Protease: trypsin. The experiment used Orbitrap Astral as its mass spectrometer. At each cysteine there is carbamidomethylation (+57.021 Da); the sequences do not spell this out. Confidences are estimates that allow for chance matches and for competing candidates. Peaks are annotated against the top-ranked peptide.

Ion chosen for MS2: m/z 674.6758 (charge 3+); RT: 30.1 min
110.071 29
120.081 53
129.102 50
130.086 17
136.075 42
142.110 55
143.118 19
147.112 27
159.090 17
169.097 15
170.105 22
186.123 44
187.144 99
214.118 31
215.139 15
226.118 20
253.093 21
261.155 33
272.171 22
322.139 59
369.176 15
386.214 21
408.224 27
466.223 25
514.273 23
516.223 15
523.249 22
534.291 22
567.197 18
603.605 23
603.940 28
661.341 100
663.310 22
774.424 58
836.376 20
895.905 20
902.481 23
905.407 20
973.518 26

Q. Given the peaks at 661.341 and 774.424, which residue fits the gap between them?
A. It works out to 113.083, which fits leucine or isoleucine (L/I) (residue mass 113.084).

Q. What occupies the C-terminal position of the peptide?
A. Arginine (R).

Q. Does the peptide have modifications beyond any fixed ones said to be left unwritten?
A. Negative.

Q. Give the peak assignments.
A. 120.081 F immonium, 136.075 Y immonium, 272.171 y2, 322.139 b3, 386.214 y3, 514.273 y4, 534.291 b5, 661.341 y5, 774.424 y6, 902.481 y7, 973.518 y8

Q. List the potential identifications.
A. TGYLVEMGPTAQIFQNPR (0.99)

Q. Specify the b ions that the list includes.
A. b3 and b5.

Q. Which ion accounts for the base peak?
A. The ion at m/z 661.341 is y5, corresponding to the last 5 residues (FQNPR), charge 1+.

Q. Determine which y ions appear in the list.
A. y2, y3, y4, y5, y6, y7 and y8.